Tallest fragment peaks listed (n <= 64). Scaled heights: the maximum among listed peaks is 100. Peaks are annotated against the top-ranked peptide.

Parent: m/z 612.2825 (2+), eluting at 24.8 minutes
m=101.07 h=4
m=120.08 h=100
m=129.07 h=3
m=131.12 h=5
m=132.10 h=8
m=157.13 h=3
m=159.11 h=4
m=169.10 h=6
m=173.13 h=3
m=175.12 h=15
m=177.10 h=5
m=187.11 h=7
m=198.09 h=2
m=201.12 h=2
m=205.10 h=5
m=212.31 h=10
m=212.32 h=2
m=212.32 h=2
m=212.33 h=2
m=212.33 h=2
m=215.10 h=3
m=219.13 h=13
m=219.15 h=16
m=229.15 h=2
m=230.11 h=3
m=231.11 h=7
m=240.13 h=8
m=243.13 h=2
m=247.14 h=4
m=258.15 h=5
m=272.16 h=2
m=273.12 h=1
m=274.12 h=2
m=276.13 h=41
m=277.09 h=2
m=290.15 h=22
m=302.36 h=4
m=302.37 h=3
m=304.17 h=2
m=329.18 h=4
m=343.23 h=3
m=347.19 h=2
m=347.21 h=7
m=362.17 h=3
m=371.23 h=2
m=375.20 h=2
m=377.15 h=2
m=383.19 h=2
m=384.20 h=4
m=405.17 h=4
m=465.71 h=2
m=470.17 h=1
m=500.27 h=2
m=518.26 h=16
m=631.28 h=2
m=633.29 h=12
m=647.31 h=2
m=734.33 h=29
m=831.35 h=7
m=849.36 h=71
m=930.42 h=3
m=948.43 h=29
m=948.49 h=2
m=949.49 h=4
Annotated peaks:
* 101.07 = a2
* 120.08 = immonium F
* 129.07 = b2
* 175.12 = y1
* 177.10 = int(GF-28)
* 187.11 = int(VD-28)
* 205.10 = int(GF)
* 215.10 = int(VD)
* 219.15 = int(FV-28)
* 247.14 = int(FV)
* 273.12 = y2-17
* 276.13 = b3
* 290.15 = y2
* 304.17 = int(GFV)
* 347.21 = a4
* 362.17 = int(FVD)
* 375.20 = b4
* 405.17 = y3
* 465.71 = y8-18^2
* 518.26 = y4
* 633.29 = y5
* 734.33 = y6
* 831.35 = y7-18
* 849.36 = y7
* 930.42 = y8-18
* 948.43 = y8
Best match: AGFVDTDLDDR (99%)
Elemental formula: C51H78N14O21
Bonds covered: 9 of 10
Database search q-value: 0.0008
Measured neutral mass: 1222.550 Da

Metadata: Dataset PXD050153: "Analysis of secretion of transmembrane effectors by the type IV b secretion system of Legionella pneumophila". The sample was prepared from Legionella pneumophila. Peptides were generated by digestion with trypsin. The spectra come from Q Exactive, and fragmentation was by HCD.